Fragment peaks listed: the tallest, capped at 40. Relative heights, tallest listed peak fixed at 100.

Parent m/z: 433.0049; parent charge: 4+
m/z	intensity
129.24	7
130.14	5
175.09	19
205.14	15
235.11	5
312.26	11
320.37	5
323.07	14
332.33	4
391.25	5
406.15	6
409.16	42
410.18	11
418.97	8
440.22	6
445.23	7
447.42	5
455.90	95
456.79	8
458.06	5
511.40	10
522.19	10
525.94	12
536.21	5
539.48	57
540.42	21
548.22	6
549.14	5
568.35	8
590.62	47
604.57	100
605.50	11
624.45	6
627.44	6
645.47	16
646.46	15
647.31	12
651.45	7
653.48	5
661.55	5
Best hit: IRVTAVRNPAELPHR
Match confidence: 0.98
Competing matches: none
Matched intensity: 55%
Stretches of unproven order: R2-N8, P9-A10
Assigned peaks:
175.09,y1
205.14,y3++
312.26,y2
409.16,y3
455.90,b8++
522.19,y4
539.48,y14+++
604.57,b11++
651.45,y5

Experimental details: Organism(s): Methylorubrum extorquens PA1. Conditions of this sample: strain: PA1; material: bacterial cells. Proteolytic enzyme: trypsin. Fragmentation was carried out by HCD, with Orbitrap Fusion as the instrument. Fragment masses are of low resolution, good to about 0.5 m/z.